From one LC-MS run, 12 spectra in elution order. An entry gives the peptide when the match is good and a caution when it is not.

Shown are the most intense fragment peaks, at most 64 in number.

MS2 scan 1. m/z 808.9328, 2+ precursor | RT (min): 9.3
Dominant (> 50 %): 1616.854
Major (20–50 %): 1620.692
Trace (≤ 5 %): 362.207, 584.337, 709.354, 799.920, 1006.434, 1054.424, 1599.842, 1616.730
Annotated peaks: y3 at 362.207, b6 at 584.337, y13++ at 709.354, precursor-H2O++ at 799.920, precursor at 1616.854
Peptide: KAAEALNTQQSLTNK
Probability: 0.60

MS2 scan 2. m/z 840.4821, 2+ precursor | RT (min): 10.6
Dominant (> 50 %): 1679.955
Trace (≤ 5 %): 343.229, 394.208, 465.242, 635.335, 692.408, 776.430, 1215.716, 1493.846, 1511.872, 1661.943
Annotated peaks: y3 at 343.229, b4 at 394.208, b5 at 465.242, y14++ at 692.408, y12 at 1215.716, y15-H2O at 1493.846, y15 at 1511.872, precursor at 1679.955
Peptide: APQPAPAPAPSRPVPVK
Probability: 0.90
Precursor error: -1.3 ppm
Species: Akkermansia muciniphila

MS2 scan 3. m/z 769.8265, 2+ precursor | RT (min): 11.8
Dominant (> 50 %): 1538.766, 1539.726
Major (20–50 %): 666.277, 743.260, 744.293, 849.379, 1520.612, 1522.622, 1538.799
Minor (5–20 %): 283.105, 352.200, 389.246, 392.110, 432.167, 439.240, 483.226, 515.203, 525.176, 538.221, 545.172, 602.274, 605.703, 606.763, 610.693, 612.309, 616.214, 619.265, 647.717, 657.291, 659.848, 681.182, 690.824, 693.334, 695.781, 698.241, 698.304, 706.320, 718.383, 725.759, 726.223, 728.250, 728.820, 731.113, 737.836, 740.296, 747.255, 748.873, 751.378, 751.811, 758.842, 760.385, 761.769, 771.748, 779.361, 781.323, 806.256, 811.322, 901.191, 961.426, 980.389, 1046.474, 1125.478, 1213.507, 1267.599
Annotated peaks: b3-NH3 at 283.105, y4 at 538.221, y5-CH4SO at 602.274, y5 at 666.277, b7-NH3 at 743.260, y6 at 779.361, y8-H2O at 961.426
Peptide: QGNMEEALQDM[Oxidation]EK
Probability: 0.90
Precursor error: -0.3 ppm
Species: Akkermansia muciniphila

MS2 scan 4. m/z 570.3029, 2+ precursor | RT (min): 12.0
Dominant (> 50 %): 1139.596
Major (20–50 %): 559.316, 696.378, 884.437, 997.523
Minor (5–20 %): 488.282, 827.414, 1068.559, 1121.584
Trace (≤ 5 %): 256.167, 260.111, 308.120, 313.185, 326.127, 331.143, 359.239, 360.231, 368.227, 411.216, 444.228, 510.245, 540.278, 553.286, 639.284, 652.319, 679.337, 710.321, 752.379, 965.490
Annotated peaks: b3 at 256.167, b4 at 313.185, internal-GMH at 326.127, y3 at 359.239, b5 at 444.228, y4 at 488.282, y5 at 559.316, b7 at 652.319, y6 at 696.378, y7 at 827.414, y8 at 884.437, b10 at 965.490, y9 at 997.523, y10 at 1068.559, precursor at 1139.596
Peptide: AALGMHAELAR
Probability: 0.99
Precursor error: -0.4 ppm
Species: Akkermansia muciniphila

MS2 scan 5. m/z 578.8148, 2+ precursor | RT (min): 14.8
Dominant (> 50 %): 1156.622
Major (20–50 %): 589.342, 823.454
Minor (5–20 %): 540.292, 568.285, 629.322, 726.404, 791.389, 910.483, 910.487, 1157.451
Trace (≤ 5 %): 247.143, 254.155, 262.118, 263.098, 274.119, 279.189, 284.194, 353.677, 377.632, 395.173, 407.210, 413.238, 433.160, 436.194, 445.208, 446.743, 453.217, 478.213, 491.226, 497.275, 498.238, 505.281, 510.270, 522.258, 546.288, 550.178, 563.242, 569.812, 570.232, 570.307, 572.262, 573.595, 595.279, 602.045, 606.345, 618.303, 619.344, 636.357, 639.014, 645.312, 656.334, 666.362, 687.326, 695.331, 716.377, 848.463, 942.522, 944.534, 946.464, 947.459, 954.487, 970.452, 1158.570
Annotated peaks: b2 at 247.143, y8-H2O++ at 446.743, y9++ at 505.281, a5 at 540.292, b5 at 568.285, precursor-H2O++ at 569.812, precursor-NH3++ at 570.307, y5 at 589.342, y6 at 726.404, y7 at 823.454, y8 at 910.487, precursor at 1156.622
Peptide: FVSPHPIGFR
Probability: 0.99
Precursor error: -3.3 ppm
Species: Akkermansia muciniphila

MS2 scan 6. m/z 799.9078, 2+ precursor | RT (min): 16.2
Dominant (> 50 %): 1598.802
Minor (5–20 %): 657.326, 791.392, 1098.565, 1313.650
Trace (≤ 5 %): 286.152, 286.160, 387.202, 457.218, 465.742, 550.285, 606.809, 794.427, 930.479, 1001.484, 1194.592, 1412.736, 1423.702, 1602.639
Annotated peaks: b2 at 286.152, b3 at 387.202, y7++ at 465.742, y10++ at 606.809, y11++ at 657.326, precursor-NH3++ at 791.392, y7 at 930.479, y9 at 1098.565, y10-H2O at 1194.592, y11 at 1313.650, y12 at 1412.736, precursor at 1598.802
Peptide: WVTNPAHIEQTFR
Probability: 0.90
Precursor error: +0.6 ppm
Species: Akkermansia muciniphila

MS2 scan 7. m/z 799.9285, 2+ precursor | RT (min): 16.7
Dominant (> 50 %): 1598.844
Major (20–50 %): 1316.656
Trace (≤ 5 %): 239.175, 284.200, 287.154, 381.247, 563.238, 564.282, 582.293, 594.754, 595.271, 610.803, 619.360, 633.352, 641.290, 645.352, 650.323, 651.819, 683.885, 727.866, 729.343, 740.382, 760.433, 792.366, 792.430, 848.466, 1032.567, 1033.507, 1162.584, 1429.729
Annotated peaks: b5 at 641.290, y7 at 760.433, precursor at 1598.844
Peptide: YAYKDVVASSLLNR
Probability: 0.60

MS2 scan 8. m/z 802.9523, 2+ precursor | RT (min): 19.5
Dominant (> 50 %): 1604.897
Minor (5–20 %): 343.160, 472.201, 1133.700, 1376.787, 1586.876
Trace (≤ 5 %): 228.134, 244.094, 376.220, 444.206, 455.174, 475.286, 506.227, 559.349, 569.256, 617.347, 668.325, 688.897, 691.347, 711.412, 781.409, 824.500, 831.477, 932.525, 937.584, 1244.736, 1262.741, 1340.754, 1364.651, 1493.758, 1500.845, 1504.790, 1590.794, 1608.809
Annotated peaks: b3 at 343.160, y3 at 376.220, a4 at 444.206, b4-NH3 at 455.174, b4 at 472.201, y4 at 475.286, b5 at 569.256, b6 at 668.325, y12++ at 688.897, y6 at 711.412, b7 at 781.409, y7 at 824.500, y8 at 937.584, y10 at 1133.700, y11-H2O at 1244.736, y11 at 1262.741, y12 at 1376.787, precursor at 1604.897
Peptide: DLNEPVILHVVTQK
Probability: 0.99
Precursor error: -2.1 ppm
Species: Akkermansia muciniphila

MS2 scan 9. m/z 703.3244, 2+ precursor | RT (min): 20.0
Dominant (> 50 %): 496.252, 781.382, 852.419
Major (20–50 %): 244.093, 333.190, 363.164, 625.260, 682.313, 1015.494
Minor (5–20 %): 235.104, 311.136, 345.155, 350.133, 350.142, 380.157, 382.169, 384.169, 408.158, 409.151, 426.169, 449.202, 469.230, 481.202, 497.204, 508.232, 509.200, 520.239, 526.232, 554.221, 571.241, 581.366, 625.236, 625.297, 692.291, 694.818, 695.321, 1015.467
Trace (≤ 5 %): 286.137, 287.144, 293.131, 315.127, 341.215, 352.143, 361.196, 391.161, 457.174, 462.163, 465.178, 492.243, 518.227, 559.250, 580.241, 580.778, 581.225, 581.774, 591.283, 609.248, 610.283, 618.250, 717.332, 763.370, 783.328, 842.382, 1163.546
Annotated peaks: internal-YA at 235.104, b3 at 244.093, internal-VGE at 286.137, internal-FY at 311.136, y2 at 333.190, internal-GEY at 350.133, a4 at 363.164, b4 at 391.161, internal-VGEY at 449.202, y3 at 496.252, b5 at 554.221, y9++ at 581.774, b6 at 625.260, y4 at 625.297, y5 at 682.313, precursor-NH3++ at 694.818, precursor-NH3++ isotope at 695.321, y6-H2O at 763.370, y6 at 781.382, y7 at 852.419, y8 at 1015.494
Peptide: GADFYAVGEYWK
Probability: 0.99
Precursor error: -0.5 ppm
Species: Akkermansia muciniphila

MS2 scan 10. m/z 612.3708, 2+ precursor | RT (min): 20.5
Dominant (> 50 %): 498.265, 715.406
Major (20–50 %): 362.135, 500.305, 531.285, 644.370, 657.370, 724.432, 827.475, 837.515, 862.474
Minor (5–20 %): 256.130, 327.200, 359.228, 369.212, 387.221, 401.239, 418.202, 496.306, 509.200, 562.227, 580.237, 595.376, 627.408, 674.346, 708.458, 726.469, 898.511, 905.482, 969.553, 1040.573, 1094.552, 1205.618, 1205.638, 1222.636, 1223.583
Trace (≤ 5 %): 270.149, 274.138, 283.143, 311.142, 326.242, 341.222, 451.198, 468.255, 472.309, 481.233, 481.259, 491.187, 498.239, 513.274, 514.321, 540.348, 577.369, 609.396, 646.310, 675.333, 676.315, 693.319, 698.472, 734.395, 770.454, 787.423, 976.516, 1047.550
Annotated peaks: b3-H2O at 256.130, b3 at 274.138, a4 at 359.228, b4-H2O at 369.212, b4 at 387.221, internal-SSIL at 401.239, a5 at 472.309, y4-NH3 at 481.233, y4 at 498.265, b5 at 500.305, b6-H2O at 595.376, b7-H2O at 708.458, y6 at 724.432, b7 at 726.469, y7 at 837.515
Peptide: VSSILLLPPER
Probability: 0.90
Precursor error: -1.2 ppm
Species: Akkermansia muciniphila
Probable co-eluting peptide: LAAAAGLPNWIK (2+, m/z 612.86): b4 at 327.200, y5 at 657.370, y6 at 770.454, y7 at 827.475, y8 at 898.511, y9 at 969.553

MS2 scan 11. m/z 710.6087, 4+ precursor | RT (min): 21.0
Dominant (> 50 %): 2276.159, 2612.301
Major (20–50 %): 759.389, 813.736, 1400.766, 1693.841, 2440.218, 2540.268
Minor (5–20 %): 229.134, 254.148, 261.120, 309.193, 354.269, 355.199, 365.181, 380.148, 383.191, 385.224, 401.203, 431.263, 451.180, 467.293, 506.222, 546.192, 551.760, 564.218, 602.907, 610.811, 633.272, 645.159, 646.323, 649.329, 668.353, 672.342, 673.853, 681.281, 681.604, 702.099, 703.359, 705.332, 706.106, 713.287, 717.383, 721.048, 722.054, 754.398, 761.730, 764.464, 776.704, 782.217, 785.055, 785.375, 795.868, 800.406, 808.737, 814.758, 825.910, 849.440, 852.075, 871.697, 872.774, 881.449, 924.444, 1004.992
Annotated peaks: internal-TYD at 380.148, b4-H2O at 383.191, b4 at 401.203, y4 at 431.263, internal-ATYD at 451.180, precursor-H2O++++ at 706.106, y20+++ at 721.048, y21+++ at 759.389, y21 at 2276.159, y23 at 2540.268
Peptide: EVATYDLKPQMSAAEVADKFVDAVNK
Probability: 0.60

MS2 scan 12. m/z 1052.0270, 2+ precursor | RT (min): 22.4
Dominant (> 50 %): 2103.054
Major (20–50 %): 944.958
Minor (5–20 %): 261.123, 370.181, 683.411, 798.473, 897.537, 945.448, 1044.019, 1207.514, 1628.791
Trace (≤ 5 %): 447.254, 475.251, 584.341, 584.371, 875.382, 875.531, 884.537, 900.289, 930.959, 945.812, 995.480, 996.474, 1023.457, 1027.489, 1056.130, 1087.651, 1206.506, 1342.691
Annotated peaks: a4 at 447.254, b4 at 475.251, internal-PYPLL at 584.341, internal-PYPLLV at 683.411, b7 at 798.473, b8 at 897.537, y16++ at 944.958, y17++ at 995.480, y10 at 1206.506, y14 at 1628.791
Peptide: ITPYPLLVTTEDYYGETK
Probability: 0.90
Precursor error: -3.1 ppm
Species: Akkermansia muciniphila

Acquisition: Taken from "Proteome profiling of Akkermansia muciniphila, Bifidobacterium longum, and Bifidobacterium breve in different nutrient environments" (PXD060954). The sample is from Akkermansia muciniphila ATCC BAA-835. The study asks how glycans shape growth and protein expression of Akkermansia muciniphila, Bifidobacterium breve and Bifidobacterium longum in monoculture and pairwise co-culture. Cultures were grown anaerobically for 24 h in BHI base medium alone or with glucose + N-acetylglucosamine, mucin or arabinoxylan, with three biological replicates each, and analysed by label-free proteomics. Cell pellets lysed in 8 M urea, reduced, FASP alkylation and trypsin digestion, C18 ZipTip desalting; nanoElute C18 (25 cm Aurora) separation on a timsTOF Pro in positive DDA-PASEF mode; spectral counting (NSAF) quantification. Proteins were digested with trypsin. These spectra were measured on timsTOF Pro.